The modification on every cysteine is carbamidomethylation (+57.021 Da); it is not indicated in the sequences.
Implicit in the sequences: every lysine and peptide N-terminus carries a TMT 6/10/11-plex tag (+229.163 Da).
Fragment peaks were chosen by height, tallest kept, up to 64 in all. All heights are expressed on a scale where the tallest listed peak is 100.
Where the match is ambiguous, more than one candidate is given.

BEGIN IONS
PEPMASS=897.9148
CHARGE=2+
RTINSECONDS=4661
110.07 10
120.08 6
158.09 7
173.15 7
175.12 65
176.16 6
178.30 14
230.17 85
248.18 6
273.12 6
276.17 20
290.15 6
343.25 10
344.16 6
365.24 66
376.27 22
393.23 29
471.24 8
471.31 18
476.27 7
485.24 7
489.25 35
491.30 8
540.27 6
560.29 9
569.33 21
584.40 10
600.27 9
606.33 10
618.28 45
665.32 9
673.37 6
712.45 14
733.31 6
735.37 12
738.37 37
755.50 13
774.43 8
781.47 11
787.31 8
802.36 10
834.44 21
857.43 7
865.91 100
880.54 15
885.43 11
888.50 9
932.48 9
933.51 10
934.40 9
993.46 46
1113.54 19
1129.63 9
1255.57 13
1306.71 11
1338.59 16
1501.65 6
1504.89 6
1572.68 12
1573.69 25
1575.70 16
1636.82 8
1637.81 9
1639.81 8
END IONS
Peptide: YM[Oxidation]FDFLDEQADR
Match confidence: firm
PTMs: oxidation on M2
Calculated monoisotopic mass: 1793.8133 Da
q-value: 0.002
Precursor neutral mass: 1793.815 Da
Assigned peaks:
mz,ion
865.91,prec-CH4SO++
230.17,cleaved tag
365.24,a1
175.12,y1
993.46,y8
618.28,y5
738.37,b4-CH4SO
489.25,y4
393.23,b1
1113.54,b7-CH4SO
1338.59,y11-CH4SO
1255.57,y10
885.43,b5-CH4SO
802.36,b4
600.27,y5-H2O
471.24,y4-H2O
476.27,b2-CH4SO
158.09,y1-NH3
273.12,y2-NH3
733.31,y6
290.15,y2
120.08,immonium F
540.27,b2
344.16,y3-NH3

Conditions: The study covers Homo sapiens and Mus musculus. Sample details: method: TMT isobaric labelling, high pH reversed-phase fractionation, nanoLC-MS/MS DDA; fraction: fraction 10. The sample was digested using trypsin. The technique used to fragment the peptides was HCD.